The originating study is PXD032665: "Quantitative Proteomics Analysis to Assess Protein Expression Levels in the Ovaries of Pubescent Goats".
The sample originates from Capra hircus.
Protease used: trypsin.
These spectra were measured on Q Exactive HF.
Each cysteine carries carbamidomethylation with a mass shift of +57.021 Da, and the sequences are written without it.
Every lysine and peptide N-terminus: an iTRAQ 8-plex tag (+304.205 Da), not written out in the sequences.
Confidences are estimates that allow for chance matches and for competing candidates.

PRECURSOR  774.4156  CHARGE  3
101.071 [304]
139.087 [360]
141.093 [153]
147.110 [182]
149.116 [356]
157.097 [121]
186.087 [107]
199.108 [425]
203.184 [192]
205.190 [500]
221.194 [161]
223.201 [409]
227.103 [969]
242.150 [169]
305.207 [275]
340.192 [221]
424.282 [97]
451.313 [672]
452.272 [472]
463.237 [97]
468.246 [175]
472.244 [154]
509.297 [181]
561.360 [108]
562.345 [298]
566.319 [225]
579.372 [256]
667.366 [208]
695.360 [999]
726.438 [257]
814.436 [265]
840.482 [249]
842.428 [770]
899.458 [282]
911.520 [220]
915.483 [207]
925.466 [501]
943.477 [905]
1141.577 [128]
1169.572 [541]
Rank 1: FGGEFTPELQANFQK
Posterior probability: 0.99
Other contenders: -
Modified residues: only the fixed ones
Chemical formula: C93[13C]14H161N25[15N]2O30
Matched intensity: 72%
Backbone bonds with an ion: 12 of 14
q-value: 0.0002
Residues whose order the peaks leave open: P7-E8, L9-Q10
Peak annotations: 451.31 [y1 +K], 579.37 [y2 +Q], 726.44 [y3 +F], 840.48 [y4 +N], 911.52 [y5 +A], 452.27 [b1 +F], 509.30 [b2 +G], 566.32 [b3 +G], 695.36 [b4 +E], 842.43 [b5 +F], 943.48 [b6 +T], 1169.57 [b8 +PE], 561.36 [y2-H2O], 562.35 [y2-NH3], 925.47 [b6-H2O], 424.28 [a1], 667.37 [a4], 814.44 [a5], 915.48 [a6], 1141.58 [a8], 186.09 [AN internal], 199.11 [TP internal], 227.10 [PE internal], 242.15 [LQ internal], 101.07 [Imm-Q]